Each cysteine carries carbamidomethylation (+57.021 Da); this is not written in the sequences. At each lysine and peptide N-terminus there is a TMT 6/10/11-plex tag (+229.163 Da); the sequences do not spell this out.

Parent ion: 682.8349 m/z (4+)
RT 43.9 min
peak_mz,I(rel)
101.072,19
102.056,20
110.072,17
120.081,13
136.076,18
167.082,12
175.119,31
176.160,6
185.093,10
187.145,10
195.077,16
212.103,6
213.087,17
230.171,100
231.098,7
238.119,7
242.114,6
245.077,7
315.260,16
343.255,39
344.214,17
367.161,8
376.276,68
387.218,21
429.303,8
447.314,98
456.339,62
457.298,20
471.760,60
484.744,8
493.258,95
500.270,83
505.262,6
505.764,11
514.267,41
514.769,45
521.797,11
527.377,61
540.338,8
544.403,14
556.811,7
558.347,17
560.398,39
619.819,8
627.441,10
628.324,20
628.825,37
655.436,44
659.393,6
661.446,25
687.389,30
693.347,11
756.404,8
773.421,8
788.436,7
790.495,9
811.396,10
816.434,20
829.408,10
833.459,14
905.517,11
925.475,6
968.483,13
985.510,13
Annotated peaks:
- 175.12: y1
- 773.42: y6
- 387.22: y6^2
- 985.51: y8
- 493.26: y8^2
- 343.26: b1
- 456.34: b2
- 527.38: b3
- 655.44: b4
- 756.40: y6-NH3
- 968.48: y8-NH3
- 484.74: y8-NH3^2
- 315.26: a1
- 627.44: a4
- 101.07: immonium Q
- 102.06: immonium E
- 136.08: immonium Y
- 230.17: tag ion
Sequence: ILAQM(ox)TGTEYM(ox)QDPDEEALRR - 0.90
Modified residues: oxidation on M5 and oxidation on M11 | Formula: C111[13C]4H187N30[15N]O41S2 | Calculated mass: 2727.3047 Da | Intensity explained: 39% | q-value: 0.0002 | Taxon: Mus musculus | Observed mass: 2727.310 Da | Order not fixed by the main ion series: M5-D13, P14-D15, E16-R20

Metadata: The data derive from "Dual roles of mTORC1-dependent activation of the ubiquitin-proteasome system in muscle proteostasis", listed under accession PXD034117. The sample was taken from Mus musculus. Sample conditions: material: skeletal muscle. The digesting enzyme was trypsin. Note that the instrument was Q Exactive HF.